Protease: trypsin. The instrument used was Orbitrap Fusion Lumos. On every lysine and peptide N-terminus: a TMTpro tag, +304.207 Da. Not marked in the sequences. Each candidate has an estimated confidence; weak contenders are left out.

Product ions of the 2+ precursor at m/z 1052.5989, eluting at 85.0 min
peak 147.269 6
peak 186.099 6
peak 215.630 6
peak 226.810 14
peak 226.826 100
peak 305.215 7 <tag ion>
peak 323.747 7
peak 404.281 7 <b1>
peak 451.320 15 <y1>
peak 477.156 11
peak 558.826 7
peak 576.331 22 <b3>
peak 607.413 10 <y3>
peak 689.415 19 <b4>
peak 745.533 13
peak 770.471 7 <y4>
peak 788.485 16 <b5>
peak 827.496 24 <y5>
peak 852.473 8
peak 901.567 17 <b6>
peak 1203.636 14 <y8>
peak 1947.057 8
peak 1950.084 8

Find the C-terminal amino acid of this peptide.
Residue: lysine (K).

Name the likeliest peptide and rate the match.
VGDIVIFNDGYGVK
Estimated confidence: near certain, 99%